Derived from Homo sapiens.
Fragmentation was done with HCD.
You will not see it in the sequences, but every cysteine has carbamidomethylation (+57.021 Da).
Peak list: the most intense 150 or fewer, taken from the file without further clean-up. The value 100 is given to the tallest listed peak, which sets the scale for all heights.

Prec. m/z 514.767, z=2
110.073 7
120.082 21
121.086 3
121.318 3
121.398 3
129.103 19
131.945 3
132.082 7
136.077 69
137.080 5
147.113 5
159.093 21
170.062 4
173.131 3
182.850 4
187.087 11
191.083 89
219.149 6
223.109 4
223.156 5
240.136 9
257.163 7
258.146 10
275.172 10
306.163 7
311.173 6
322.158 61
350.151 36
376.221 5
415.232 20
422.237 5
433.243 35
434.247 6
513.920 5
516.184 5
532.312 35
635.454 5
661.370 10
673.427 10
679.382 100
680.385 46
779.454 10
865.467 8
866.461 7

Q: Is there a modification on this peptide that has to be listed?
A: Modifications to report: none.

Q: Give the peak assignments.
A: 120.082 [immonium F] | 121.086 [immonium F 13C] | 129.103 [y(1)-H2O] | 136.077 [immonium Y] | 137.080 [immonium Y 13C] | 147.113 [y(1)] | 159.093 [immonium W] | 257.163 [y(2)-H2O] | 258.146 [y(2)-NH3] | 275.172 [y(2)] | 322.158 [a(2)] | 350.151 [b(2)] | 376.221 [y(3)] | 415.232 [y(4)-H2O] | 433.243 [y(4)] | 434.247 [y(4) 13C] | 532.312 [y(5)] | 661.370 [y(6)-H2O] | 679.382 [y(6)] | 680.385 [y(6) 13C] | 865.467 [y(7)]

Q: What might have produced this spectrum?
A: YWFVGTQK
Probability correct: 99%

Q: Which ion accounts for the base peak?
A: Peak m/z 679.382 -> y(6): the last 6 residues (FVGTQK), charge 1+.

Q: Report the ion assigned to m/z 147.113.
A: m/z 147.113 is y(1): the last residue (K), charge 1+.

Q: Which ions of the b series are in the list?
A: b2.

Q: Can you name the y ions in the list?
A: y1, y2, y3, y4, y5, y6 and y7.